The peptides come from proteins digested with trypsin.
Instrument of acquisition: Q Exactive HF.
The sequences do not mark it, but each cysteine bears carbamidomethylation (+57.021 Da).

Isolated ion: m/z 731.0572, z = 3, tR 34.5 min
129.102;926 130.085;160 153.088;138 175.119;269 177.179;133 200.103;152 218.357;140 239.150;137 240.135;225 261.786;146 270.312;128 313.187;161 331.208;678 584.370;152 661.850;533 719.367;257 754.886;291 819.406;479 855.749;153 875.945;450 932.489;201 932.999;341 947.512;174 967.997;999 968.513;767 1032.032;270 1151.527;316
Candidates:
  KQALLEADVGAHQDRIDGVR [99%]
Calculated mass: 2190.1505 Da; Share of listed intensity explained: 62%; Residues whose order the peaks leave open: V9-D17, G18-V19
Matched peaks:
* 175.119 = y1
* 200.103 = internal QA
* 239.150 = b2-H2O
* 240.135 = b2-NH3
* 313.187 = internal QAL
* 331.208 = y3
* 661.850 = y12^2
* 719.367 = y13^2
* 754.886 = y14^2
* 819.406 = y15^2
* 875.945 = y16^2
* 932.489 = y17^2
* 932.999 = y17^2 13C
* 967.997 = y18^2
* 1032.032 = y19^2